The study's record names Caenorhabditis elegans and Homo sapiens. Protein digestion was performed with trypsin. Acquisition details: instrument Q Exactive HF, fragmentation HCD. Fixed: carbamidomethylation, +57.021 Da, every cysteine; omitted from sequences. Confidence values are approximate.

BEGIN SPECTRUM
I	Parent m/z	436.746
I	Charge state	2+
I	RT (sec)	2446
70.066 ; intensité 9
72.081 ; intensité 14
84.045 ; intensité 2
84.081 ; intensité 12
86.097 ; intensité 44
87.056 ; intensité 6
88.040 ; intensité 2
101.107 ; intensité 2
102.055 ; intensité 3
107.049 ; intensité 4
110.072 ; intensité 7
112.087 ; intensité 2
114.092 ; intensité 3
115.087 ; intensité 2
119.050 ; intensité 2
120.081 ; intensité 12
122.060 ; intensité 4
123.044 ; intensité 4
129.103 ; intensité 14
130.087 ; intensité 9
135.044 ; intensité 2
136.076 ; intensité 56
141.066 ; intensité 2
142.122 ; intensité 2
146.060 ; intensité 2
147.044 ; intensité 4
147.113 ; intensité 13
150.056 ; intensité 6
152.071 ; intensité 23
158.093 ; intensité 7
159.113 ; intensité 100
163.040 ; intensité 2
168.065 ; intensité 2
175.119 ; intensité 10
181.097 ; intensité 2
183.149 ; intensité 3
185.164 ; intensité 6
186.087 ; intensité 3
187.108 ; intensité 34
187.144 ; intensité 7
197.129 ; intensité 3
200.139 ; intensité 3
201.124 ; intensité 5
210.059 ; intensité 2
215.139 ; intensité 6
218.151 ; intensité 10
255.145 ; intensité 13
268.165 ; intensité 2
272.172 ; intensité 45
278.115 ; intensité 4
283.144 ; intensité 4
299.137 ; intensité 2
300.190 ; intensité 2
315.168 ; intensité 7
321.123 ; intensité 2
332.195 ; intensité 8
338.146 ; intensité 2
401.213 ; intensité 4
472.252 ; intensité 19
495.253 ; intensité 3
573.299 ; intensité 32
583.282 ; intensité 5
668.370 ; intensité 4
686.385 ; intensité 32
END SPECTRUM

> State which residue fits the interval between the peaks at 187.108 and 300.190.
Subtraction gives 113.082, which matches the residue mass of leucine or isoleucine (L/I) (113.084).

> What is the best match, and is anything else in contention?
SVLTAEPR
Confidence: high, 99%
Other contenders: none

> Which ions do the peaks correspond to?
| m/z | ion |
|---|---|
| 70.07 | immonium P |
| 72.08 | immonium V |
| 84.05 | immonium E-H2O |
| 86.10 | immonium L/I |
| 102.06 | immonium E |
| 112.09 | immonium R-NH3 |
| 158.09 | y1-NH3 |
| 159.11 | a2 |
| 175.12 | y1 |
| 187.11 | b2 |
| 187.14 | int(LT-CO) |
| 197.13 | int(LT-H2O) |
| 215.14 | int(LT) |
| 255.15 | y2-NH3 |
| 272.17 | y2 |
| 300.19 | b3 |
| 401.21 | y3 |
| 472.25 | y4 |
| 573.30 | y5 |
| 668.37 | y6-H2O |
| 686.39 | y6 |

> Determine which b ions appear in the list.
b2 and b3.